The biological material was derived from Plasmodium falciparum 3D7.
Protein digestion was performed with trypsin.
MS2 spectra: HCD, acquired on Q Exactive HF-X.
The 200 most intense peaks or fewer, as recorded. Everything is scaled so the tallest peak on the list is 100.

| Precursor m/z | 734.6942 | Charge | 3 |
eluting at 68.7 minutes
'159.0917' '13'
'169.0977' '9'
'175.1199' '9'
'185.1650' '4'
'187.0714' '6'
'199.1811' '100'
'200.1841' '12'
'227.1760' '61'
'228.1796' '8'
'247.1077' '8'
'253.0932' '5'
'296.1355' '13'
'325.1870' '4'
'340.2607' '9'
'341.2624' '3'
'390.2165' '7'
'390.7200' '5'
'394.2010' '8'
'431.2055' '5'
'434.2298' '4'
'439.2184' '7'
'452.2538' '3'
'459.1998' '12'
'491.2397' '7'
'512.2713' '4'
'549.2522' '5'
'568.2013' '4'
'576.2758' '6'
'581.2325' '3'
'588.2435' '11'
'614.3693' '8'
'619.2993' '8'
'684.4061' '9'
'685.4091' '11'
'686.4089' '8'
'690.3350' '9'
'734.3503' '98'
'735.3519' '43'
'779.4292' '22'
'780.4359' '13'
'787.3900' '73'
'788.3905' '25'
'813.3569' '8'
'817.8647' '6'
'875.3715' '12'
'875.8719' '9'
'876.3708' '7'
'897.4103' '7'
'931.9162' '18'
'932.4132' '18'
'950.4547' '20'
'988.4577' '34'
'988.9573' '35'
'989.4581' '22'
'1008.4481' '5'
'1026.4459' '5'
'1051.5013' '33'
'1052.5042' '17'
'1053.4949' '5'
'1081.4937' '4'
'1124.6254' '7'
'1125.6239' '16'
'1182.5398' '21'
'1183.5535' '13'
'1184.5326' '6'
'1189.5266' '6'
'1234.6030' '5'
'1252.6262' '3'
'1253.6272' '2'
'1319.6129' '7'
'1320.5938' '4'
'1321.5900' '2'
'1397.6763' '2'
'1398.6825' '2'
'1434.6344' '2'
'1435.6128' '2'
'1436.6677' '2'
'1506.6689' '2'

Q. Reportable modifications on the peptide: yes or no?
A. Modifications to report: none.

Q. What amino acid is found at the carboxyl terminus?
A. Arginine (R)

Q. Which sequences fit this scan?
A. LIILDEADHMTYPAQNAMR - 0.99

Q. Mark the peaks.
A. internal PA at 169.0977; y1 at 175.1199; internal AD at 187.0714; a2 at 199.1811; a2 M+1 at 200.1841; b2 at 227.1760; b2 M+1 at 228.1796; internal DH at 253.0932; b3 at 340.2607; b3 M+1 at 341.2624; y7++ at 394.2010; y4 at 491.2397; y5 at 619.2993; y6 at 690.3350; y7 at 787.3900; y7 M+1 at 788.3905; y14++ at 817.8647; y15++ at 875.3715; y15++ M+1 at 875.8719; y15++ M+2 at 876.3708; y16++ at 931.9162; y16++ M+1 at 932.4132; y8 at 950.4547; y17++ at 988.4577; y17++ M+1 at 988.9573; y17++ M+2 at 989.4581; y9 at 1051.5013; y9 M+1 at 1052.5042; y10 at 1182.5398; y10 M+1 at 1183.5535; b11 at 1252.6262; b11 M+1 at 1253.6272; y11 at 1319.6129; b12-H2O at 1397.6763; b12-H2O M+1 at 1398.6825; y12 at 1434.6344

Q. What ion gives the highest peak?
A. The ion a2 accounts for m/z 199.1811: the first 2 residues (LI), charge 1+, minus CO.

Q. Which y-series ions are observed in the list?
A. y1, y4, y5, y6, y7, y8, y9, y10, y11, y12, y14, y15, y16 and y17.